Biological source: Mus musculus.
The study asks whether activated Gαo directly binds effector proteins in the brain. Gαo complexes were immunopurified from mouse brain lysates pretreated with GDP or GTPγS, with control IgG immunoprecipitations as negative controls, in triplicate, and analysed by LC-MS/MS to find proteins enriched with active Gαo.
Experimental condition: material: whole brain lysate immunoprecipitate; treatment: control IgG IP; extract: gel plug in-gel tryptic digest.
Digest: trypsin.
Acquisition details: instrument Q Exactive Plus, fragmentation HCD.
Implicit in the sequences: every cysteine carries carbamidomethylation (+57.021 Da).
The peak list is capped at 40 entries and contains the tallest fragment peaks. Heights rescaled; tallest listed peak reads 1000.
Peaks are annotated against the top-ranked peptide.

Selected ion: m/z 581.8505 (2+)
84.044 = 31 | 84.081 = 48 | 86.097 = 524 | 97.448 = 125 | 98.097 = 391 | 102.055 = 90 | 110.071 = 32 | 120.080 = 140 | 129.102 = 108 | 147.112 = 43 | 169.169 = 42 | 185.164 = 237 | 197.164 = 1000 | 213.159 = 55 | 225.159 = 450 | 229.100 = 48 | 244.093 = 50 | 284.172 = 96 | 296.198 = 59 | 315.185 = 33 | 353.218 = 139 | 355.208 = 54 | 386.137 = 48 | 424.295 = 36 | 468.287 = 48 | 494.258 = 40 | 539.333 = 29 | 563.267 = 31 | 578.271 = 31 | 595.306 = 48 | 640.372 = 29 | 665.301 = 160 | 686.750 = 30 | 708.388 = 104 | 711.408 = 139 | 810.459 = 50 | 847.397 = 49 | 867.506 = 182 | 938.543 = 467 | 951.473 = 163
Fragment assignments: y1 +K = 147.112; y2 +H = 284.172; y3 +A = 355.208; y4 +L = 468.287; y5 +A = 539.333; y6 +T = 640.372; y7 +A = 711.408; y9 +GV = 867.506; y10 +A = 938.543; b2 +(+26)-VV = 225.159; b3 +A = 296.198; b4 +G = 353.218; y1-H2O = 129.102; a1 = 98.097; a2 = 197.164; imm(K-NH3) = 84.081; imm(L/I) = 86.097; imm(H) = 110.071
Shortlist:
1. (+26)-VVAGVATALAHK | 0.80
Measured neutral mass: 1161.686 Da